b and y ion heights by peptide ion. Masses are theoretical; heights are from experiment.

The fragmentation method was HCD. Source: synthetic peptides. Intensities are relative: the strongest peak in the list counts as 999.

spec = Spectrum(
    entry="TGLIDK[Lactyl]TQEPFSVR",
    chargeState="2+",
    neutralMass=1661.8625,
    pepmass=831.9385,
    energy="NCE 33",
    mass=np.array([1278.632,963.489,862.442,801.435,734.383,605.341,361.219,274.187,272.160,175.119,159.076]),
    i=np.array([150,158,76,79,59,153,90,43,150,999,74]),
    assignment=["y10","y8","y7","b7","y6","y5","y3","y2","b3","y1","b2"]
)

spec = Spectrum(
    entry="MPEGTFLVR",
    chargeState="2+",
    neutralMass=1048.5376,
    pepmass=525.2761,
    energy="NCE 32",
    mass=np.array([918.504,821.452,776.365,692.409,663.281,635.388,534.340,516.212,459.756,415.165,387.271,358.143,274.187,267.674,229.101,175.119]),
    i=np.array([612,606,21,555,13,79,125,26,999,25,95,105,164,17,80,356]),
    assignment=["y8","y7","b7","y6","b6","y5","y4","b5","y8++","b4","y3","b3","y2","y4++","b2","y1"]
)

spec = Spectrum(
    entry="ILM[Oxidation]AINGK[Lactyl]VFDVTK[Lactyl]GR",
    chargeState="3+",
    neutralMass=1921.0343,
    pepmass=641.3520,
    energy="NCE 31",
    mass=np.array([1389.745,1250.674,1028.581,993.536,929.512,894.468,874.469,747.400,729.396,632.373,558.332,533.304,447.738,445.248,432.257,374.211,267.156,232.140,227.175,175.119]),
    i=np.array([42,13,19,173,80,520,50,538,89,359,188,195,27,145,138,176,35,58,134,999]),
    assignment=["b12","y10","b9","y8","b8","y7","b15++","y6","b7","y5","b5","y4","y7++","b4","y3","b3","y4++","y2","b2","y1"]
)

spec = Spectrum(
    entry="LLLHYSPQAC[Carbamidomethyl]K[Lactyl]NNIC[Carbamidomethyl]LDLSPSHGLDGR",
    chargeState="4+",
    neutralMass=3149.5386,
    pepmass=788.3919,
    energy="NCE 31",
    mass=np.array([1426.674,1266.644,1205.598,1153.560,1038.533,1023.562,975.464,952.525,925.449,838.417,824.466,742.706,741.364,727.414,654.332,640.382,633.826,577.283,519.770,517.273,512.285,477.318,476.766,463.228,460.251,419.712,412.737,385.191,364.211,259.140,232.140,227.175,175.119]),
    i=np.array([26,46,17,256,346,443,293,221,425,999,19,26,83,277,94,211,41,332,248,293,167,118,125,49,52,120,77,183,74,7,847,187,133]),
    assignment=["y13","y12","b20++","y11","y10","b9","y25+++","b8","y9","y8","b7","b18+++","y7","b6","y6","b5","y12++","y11++","y10++","y5","b9++","b4","b8++","y9++","y4","y8++","b7++","y11+++","b6++","y5++","y2","b2","y1"]
)

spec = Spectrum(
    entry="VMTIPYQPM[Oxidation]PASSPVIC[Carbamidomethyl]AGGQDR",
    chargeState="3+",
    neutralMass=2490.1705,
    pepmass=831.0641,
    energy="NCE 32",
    mass=np.array([1615.786,1080.514,1077.511,1072.520,876.399,833.423,829.885,705.364,623.796,603.284,542.301,536.764,532.247,475.226,445.248,418.204,332.164,290.146,266.627,238.117,231.116,175.119]),
    i=np.array([14,21,85,14,21,59,165,16,5,489,8,34,533,140,251,62,999,37,8,98,730,507]),
    assignment=["b15","y20++","b9","y10","y8","b7","y16++","b6","y12++","y6","b5","y10++","y5","y4","b4","y3","b3","y2","y5++","y4++","b2","y1"]
)

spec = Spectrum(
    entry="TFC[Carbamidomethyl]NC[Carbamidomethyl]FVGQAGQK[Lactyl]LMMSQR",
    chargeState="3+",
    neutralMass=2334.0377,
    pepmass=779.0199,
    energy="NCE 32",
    mass=np.array([1505.756,1221.608,1150.571,1093.549,986.386,965.491,963.953,842.385,765.375,703.848,652.291,575.789,547.278,521.250,390.210,326.649,303.178,261.129,249.123,175.119]),
    i=np.array([57,277,473,52,35,999,31,105,562,144,913,97,208,754,467,95,218,186,278,710]),
    assignment=["y13","y10","y9","y8","b8","y7","y16++","b14++","y6","y12++","y5","y9++","y8++","y4","y3","y5++","y2","y4++","b2","y1"]
)

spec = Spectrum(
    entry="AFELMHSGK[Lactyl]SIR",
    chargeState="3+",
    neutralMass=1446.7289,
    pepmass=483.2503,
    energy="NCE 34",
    mass=np.array([1100.588,987.504,856.464,719.405,688.853,637.316,632.373,615.319,575.351,550.798,494.256,428.735,375.235,348.155,288.203,219.113,175.119]),
    i=np.array([28,208,570,999,52,18,378,185,54,102,199,555,82,29,25,198,231]),
    assignment=["y9","y8","y7","y6","y11++","b11++","y5","y10++","y4","y9++","y8++","y7++","y3","b3","y2","b2","y1"]
)

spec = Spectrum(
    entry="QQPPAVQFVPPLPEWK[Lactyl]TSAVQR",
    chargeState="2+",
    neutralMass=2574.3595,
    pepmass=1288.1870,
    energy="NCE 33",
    mass=np.array([1955.039,1826.980,1679.911,1580.843,1483.790,1273.654,1160.128,1047.558,995.531,861.479,790.925,749.394,661.363,621.336,560.315,354.177,303.178,257.124,175.119]),
    i=np.array([53,58,88,999,72,135,111,58,30,19,72,16,19,37,18,28,22,52,64]),
    assignment=["y16","y15","y14","y13","y12","y10","y20++","y8","b9","y7","y13++","b7","y6","b6","y5","b3","y2","b2","y1"]
)

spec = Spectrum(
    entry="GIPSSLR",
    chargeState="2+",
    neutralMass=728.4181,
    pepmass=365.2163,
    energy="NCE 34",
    mass=np.array([559.320,462.267,375.235,288.203,280.164,175.119,171.113]),
    i=np.array([539,999,231,78,247,660,58]),
    assignment=["y5","y4","y3","y2","y5++","y1","b2"]
)

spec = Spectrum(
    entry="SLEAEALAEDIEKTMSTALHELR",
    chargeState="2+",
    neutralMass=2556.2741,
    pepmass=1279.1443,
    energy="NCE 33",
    mass=np.array([1957.006,1286.688,530.246,401.203,330.166,288.203,201.123,175.119]),
    i=np.array([95,69,105,999,99,923,58,216]),
    assignment=["y17","y11","b5","b4","b3","y2","b2","y1"]
)

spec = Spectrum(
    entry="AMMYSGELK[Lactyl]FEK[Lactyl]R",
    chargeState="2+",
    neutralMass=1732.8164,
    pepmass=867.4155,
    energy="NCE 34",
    mass=np.array([1531.746,1400.706,1237.642,1230.553,1150.610,1093.589,964.546,851.462,651.346,504.278,375.235,334.125,203.085,175.119]),
    i=np.array([197,493,999,18,657,142,331,343,372,123,228,150,510,205]),
    assignment=["y11","y10","y9","b10","y8","y7","y6","y5","y4","y3","y2","b3","b2","y1"]
)

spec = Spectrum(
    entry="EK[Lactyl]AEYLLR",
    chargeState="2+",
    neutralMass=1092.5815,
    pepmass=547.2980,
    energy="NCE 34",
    mass=np.array([964.546,806.393,764.430,693.393,564.350,482.777,401.287,401.203,330.166,288.203,175.119]),
    i=np.array([27,10,999,356,373,20,153,35,68,141,235]),
    assignment=["y7","b6","y6","y5","y4","y7++","y3","b3","b2","y2","y1"]
)